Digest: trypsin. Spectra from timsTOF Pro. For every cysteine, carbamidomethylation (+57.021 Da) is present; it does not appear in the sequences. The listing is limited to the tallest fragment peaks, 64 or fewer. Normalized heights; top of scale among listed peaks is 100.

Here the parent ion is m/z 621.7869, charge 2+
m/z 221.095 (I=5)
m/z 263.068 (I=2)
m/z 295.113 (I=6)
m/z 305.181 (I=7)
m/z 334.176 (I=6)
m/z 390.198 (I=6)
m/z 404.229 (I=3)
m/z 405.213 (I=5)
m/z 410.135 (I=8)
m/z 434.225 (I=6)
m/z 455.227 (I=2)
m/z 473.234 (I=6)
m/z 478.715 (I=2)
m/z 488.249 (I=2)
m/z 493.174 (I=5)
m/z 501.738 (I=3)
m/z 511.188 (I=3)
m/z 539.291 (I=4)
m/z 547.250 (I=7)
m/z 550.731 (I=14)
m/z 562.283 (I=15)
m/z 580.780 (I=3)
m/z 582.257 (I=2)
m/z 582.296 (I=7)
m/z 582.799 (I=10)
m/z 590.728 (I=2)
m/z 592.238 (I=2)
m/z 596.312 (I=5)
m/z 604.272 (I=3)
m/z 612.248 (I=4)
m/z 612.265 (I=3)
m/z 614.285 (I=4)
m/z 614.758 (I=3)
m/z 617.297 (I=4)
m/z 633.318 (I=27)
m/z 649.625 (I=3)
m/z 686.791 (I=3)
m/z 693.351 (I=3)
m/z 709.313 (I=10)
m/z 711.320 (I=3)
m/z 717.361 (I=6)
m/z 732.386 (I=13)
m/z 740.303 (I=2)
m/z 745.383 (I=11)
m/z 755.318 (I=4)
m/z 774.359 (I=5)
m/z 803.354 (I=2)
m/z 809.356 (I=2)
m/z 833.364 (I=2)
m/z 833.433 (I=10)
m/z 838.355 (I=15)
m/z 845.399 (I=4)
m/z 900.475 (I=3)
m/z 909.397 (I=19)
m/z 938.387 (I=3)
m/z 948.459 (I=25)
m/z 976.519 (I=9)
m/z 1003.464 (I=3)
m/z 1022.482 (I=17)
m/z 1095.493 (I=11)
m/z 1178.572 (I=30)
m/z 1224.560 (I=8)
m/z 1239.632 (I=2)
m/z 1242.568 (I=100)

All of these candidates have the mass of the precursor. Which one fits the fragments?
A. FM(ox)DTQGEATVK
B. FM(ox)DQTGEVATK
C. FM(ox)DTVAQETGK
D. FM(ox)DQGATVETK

(C)

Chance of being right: 0.99
Peak annotations: b2 at 295.113 | y3 at 305.181 | b3 at 410.135 | y4 at 434.225 | b4-H2O at 493.174 | b4 at 511.188 | y5 at 562.283 | b5-H2O at 592.238 | y6 at 633.318 | y7 at 732.386 | b7 at 809.356 | y8 at 833.433 | b8 at 938.387 | y9 at 948.459 | y10 at 1095.493 | parent at 1242.568